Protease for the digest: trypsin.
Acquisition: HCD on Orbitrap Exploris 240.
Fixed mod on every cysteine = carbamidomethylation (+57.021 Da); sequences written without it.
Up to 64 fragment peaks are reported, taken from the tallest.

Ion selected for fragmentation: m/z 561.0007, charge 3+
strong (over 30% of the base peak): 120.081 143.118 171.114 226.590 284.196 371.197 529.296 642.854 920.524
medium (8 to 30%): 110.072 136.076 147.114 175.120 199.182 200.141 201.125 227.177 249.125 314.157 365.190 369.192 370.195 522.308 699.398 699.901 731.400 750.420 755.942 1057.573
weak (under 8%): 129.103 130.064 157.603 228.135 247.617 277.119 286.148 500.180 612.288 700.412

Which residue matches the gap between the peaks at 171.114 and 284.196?
The observed gap, 113.082, agrees with the residue mass of leucine or isoleucine (L/I), 113.084.

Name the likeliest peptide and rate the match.
GILLGAVHGIVESLFR
Certainty: 99%

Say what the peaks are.
143.118 [a2]; 529.296 [y9^2]; 920.524 [y8]; 120.081 [immonium F]; 171.114 [b2]; 642.854 [y12^2]; 284.196 [b3]; 110.072 [immonium H]; 199.182 [IL-CO internal]; 1057.573 [y9]; 755.942 [y14^2]; 750.420 [y6]; 175.120 [y1]; 699.398 [y13^2]; 227.177 [IL internal]; 201.125 [SL internal]; 522.308 [y4]; 228.135 [GAV internal]

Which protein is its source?
Ketol-acid reductoisomerase, chloroplastic (At3g58610, Q05758), residues 315 to 330.

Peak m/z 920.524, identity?
m/z: 920.524 | Ion: y8 | Description: the last 8 residues (GIVESLFR), charge 1+

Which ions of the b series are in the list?
b2 and b3.